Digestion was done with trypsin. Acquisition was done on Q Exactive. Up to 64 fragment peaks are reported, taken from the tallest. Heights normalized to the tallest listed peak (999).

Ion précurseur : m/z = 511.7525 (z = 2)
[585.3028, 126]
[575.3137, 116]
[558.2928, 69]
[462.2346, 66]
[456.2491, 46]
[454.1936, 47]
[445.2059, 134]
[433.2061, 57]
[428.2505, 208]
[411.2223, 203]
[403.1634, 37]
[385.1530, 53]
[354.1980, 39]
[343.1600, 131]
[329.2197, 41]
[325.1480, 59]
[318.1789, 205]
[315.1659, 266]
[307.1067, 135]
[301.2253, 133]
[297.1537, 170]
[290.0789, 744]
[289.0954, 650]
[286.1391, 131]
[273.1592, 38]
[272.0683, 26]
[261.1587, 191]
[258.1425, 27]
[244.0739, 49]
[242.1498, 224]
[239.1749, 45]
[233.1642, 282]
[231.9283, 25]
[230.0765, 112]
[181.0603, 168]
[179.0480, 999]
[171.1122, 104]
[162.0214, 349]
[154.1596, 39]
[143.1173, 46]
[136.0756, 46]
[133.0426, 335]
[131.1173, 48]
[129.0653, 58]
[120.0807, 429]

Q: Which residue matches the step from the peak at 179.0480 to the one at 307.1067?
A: The gap comes to 128.0587. The residue that fits is glutamine (Q), residue mass 128.0586.

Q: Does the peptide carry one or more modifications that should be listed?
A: Yes, it carries carbamidomethylation on C9.

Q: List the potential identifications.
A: LGDGLFLQC[+57.0215] [0.99]

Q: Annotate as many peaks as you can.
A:
179.05	y1
290.08	y2-NH3
289.10	y2-H2O
120.08	imm. F
133.04	imm. C(cam)
233.16	int LF-CO
315.17	a4
242.15	int LQ
428.25	a5
318.18	int GLF
261.16	int LF
307.11	y2
343.16	b4
286.14	b3
585.30	b6-H2O
230.08	int GDG
171.11	b2
325.15	b4-H2O
433.21	int DGLF
456.25	b5
143.12	a2
403.16	y3-NH3
258.14	a3

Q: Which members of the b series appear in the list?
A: b2, b3, b4 and b5.